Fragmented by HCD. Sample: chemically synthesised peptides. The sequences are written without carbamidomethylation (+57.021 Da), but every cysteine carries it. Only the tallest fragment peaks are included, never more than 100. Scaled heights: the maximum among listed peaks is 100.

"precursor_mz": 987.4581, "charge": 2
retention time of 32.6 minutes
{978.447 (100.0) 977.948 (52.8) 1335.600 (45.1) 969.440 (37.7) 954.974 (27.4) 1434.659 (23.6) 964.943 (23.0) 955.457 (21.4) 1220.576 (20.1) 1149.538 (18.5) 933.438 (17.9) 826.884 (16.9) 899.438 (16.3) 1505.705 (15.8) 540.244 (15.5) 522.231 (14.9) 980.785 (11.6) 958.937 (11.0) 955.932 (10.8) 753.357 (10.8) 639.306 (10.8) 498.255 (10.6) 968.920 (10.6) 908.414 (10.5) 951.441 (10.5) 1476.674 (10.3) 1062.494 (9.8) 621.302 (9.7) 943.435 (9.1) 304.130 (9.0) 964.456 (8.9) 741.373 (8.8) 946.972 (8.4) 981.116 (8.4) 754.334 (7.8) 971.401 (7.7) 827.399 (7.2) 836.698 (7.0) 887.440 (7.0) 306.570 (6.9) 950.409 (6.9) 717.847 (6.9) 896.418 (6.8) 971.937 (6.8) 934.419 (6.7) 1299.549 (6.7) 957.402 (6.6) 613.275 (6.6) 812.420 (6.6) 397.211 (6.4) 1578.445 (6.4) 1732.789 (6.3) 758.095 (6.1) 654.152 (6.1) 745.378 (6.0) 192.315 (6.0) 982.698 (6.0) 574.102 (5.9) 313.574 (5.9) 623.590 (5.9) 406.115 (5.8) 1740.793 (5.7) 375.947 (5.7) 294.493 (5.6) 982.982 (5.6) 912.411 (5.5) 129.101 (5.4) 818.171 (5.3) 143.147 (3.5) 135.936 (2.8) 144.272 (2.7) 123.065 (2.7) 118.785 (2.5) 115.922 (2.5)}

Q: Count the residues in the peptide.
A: Residues: 18.

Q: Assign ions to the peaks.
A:
ion	m/z
y3+	397.211
y4+	498.255
y5+	613.275
y6+	741.373
y7+	812.420
y8+	899.438
y9+	1062.494
y10+	1149.538
y11+	1220.576
y12+	1335.600
y13+	1434.659
y13++	717.847
y14+	1505.705
y14++	753.357
y15++	826.884
y16++	908.414
y17++	958.937
b5+	540.244
b6+	639.306
b7+	754.334
b9+	912.411
b14+	1476.674
b16+	1740.793
y1-H2O+	129.101
b3-H2O+	304.130
b5-H2O+	522.231
b6-H2O+	621.302
precursor-H2O++	978.447

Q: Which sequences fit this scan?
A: GTYFAVDASYSAKDTYSK
Confidence: 0.99